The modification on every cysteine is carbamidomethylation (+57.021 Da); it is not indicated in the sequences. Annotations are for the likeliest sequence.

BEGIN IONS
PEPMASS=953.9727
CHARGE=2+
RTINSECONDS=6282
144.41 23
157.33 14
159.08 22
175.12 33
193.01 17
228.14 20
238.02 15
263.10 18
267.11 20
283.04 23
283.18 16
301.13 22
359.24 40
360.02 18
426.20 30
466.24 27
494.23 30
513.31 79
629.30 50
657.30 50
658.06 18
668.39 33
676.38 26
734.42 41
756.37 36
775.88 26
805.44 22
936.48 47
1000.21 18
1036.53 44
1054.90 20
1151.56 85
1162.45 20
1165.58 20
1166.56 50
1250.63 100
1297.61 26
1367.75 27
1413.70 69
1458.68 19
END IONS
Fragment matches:
175.12	y1 +R
359.24	y3 +AI
734.42	y6 +FLD
936.48	y8 +SD
1151.56	y10 +NT
1250.63	y11 +V
1413.70	y12 +Y
775.88	y13^2 +H
228.14	b2 +LN
494.23	b4 +EH
657.30	b5 +Y
756.37	b6 +V
466.24	a4
629.30	a5
263.10	internal DF
267.11	internal EH
301.13	internal HY
Rank 1: LNEHYVNTSDFLDAIR - 99%
Modifications: none
Calculated monoisotopic mass: 1905.9221 Da
Error: +4.6 ppm
Explained intensity: 54%
Backbone bonds with an ion: 9 of 15
Protein: isocitrate dehydrogenase (NADP(+)) (IDH2, A0A671WT70)
Protein positions: 518-533
Neutral mass: 1905.931 Da

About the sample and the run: This one is from Sparus aurata. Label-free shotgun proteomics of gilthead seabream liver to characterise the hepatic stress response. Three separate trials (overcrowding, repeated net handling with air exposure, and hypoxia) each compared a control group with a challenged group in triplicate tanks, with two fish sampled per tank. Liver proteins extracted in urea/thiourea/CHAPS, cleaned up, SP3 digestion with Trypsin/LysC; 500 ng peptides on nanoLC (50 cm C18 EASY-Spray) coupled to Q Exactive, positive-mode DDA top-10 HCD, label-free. Sample details: material: liver; trial: net handling; time: 45 days. The sample was digested using trypsin. Mass spectrometer used: Q Exactive.